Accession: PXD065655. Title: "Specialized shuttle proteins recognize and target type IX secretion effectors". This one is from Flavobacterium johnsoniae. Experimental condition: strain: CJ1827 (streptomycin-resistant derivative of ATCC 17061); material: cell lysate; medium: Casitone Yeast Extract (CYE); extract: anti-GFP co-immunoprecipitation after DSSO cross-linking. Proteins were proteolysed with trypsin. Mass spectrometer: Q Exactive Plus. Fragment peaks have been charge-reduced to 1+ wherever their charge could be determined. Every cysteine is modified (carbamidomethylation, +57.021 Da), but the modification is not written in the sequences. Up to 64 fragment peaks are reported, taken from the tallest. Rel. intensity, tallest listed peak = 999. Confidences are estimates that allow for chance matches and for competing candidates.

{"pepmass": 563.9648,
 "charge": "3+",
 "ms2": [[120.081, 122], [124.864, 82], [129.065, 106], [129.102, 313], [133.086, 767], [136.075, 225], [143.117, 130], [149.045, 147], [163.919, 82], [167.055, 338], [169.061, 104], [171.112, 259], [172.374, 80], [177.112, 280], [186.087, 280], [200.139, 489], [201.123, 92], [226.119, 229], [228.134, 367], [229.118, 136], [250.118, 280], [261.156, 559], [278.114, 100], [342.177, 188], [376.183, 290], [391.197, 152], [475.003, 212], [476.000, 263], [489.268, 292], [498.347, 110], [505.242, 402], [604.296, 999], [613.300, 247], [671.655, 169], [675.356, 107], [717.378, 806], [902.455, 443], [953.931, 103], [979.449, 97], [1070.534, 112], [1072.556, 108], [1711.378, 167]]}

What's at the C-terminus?
Lysine (K).

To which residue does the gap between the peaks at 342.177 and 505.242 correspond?
They sit 163.065 apart, and that matches tyrosine (Y) (residue mass 163.063).

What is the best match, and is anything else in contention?
NLNYIGLGQLDLDNK
Confidence in the match: near certain, 99%

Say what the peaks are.
261.156 (y2 +NK), 376.183 (y3 +D), 489.268 (y4 +L), 604.296 (y5 +D), 717.378 (y6 +L), 902.455 (y8 +GQ), 1072.556 (y10 +GL), 228.134 (b2 +NL), 342.177 (b3 +N), 505.242 (b4 +Y), 129.102 (y1-18), 200.139 (a2), 143.117 (int IG-28), 171.112 (int IG), 186.087 (int GQ), 201.123 (int LD-28), 229.118 (int LD), 250.118 (int NY-28), 278.114 (int NY), 391.197 (int LNY), 136.075 (imm Y)